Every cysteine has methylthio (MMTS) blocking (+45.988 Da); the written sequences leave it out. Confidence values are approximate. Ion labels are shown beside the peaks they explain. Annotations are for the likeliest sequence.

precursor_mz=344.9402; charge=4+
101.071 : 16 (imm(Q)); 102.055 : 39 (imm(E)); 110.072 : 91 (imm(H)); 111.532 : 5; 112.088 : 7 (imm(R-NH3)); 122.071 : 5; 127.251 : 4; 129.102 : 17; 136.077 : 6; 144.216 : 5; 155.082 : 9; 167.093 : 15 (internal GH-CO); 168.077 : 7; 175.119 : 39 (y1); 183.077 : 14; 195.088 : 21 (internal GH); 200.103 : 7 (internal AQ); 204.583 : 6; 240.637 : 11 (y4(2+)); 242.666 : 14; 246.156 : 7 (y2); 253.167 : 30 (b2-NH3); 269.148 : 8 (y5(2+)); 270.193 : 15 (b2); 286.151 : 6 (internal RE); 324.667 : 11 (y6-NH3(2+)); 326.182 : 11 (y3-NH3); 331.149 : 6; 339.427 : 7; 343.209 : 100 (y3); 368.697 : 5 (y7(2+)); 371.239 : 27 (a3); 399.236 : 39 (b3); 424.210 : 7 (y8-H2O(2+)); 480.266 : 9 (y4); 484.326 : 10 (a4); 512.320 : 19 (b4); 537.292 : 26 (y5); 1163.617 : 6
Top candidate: IRELEAQGHPAR (very strong)
Modifications: none
Theoretical neutral mass: 1375.7320 Da
Share of listed intensity explained: 84%
Protein match: LOW QUALITY PROTEIN: titin (LOC103524768, A0A3Q0IN52)
Organism: Diaphorina citri

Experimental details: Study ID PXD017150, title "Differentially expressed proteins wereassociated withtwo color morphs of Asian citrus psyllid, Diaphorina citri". Source organism: Diaphorina citri. The digestion used trypsin. Recorded on Q Exactive.